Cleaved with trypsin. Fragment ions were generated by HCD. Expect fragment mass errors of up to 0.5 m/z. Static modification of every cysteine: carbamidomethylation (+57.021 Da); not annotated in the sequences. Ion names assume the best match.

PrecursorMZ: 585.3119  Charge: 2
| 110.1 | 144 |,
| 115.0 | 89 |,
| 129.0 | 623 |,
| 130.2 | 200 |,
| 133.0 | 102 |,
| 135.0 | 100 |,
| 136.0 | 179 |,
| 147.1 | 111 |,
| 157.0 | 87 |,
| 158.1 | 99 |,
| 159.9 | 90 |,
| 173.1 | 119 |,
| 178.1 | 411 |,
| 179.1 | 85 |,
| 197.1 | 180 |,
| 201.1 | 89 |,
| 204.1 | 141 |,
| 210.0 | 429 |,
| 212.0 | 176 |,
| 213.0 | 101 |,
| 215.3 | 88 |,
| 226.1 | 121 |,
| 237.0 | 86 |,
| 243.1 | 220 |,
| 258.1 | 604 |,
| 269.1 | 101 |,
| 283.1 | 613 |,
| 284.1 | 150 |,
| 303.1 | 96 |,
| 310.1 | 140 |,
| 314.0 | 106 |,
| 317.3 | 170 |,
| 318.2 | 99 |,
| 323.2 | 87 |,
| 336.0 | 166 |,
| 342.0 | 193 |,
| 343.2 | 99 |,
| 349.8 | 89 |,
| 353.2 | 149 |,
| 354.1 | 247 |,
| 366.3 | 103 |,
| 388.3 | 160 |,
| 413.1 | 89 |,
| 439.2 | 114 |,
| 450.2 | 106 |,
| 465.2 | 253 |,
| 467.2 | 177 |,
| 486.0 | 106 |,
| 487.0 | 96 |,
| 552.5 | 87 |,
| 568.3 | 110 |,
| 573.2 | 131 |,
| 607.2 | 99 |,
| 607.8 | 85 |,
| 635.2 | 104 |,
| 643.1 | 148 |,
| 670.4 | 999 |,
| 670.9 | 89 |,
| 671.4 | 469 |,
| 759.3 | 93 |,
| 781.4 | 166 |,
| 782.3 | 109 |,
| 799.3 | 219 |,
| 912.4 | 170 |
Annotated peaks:
147.1 → y1
204.1 → y2
317.3 → y3
388.3 → y4
573.2 → y6
670.4 → y7
799.3 → y8
912.4 → y9
129.0 → b2
258.1 → b3
353.2 → b4-H2O
Candidate peptides: {"GAELEPGQALGK": "99%"}
Monoisotopic mass: 1168.6088 Da | Precursor error: +0.4 ppm | Bond coverage: 9 of 11 | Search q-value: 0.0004 | Measured neutral mass: 1168.609 Da | Order not shown by the fragments: G1-A2, G7-Q8